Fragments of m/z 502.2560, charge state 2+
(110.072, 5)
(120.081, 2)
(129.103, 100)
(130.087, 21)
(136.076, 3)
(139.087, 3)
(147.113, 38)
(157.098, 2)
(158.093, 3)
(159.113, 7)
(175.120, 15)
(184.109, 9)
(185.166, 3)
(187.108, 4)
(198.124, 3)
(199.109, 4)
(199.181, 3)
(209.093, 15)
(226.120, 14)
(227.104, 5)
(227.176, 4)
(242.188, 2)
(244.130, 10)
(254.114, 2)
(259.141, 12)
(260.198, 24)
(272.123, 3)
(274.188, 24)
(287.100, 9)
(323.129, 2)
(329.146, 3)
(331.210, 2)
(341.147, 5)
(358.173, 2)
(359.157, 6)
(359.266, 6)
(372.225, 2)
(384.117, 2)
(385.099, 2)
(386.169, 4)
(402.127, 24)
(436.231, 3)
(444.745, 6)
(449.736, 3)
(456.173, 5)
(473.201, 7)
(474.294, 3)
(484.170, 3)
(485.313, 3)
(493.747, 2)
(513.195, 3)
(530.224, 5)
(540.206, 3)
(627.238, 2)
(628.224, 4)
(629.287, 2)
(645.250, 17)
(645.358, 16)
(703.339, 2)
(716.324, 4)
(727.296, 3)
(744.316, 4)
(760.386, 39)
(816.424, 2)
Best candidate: DKDGNDVLK
Match confidence: confident, 99%
Chemical formula: C41H70N12O17
Mass error: -0.7 ppm
Explained intensity: 70%
Order not fixed by the main ion series: G4-N5
Fragment ions:
y(1)-H2O	129.103
y(1)-NH3	130.087
y(1)	147.113
b(2)-H2O	226.120
b(2)-NH3	227.104
y(2)-H2O	242.188
b(2)	244.130
y(2)	260.198
int. DGN	287.100
b(6)(2+)	323.129
int. NDV	329.146
b(3)-H2O	341.147
b(3)	359.157
y(3)	359.266
int. GNDV	386.169
int. DGND	402.127
y(8)-NH3(2+)	436.231
y(8)(2+)	444.745
y(4)	474.294
precursor-NH3(2+)	493.747
b(5)-NH3	513.195
b(5)	530.224
b(6)-H2O	627.238
b(6)-NH3	628.224
b(6)	645.250
y(6)	645.358
a(7)	716.324
b(7)-NH3	727.296
b(7)	744.316
y(7)	760.386

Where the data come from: Fecal samples from existing datasets; LC-MS/MS data-dependent label-free acquisition on Orbitrap instruments, no subcellular or offline peptide fractionation; preparation per original studies. Recorded for this sample: organism: human gut metagenome; material: feces; clinical group: healthy. Digestion: trypsin. Spectra from orbitrap, fragmentation method HCD.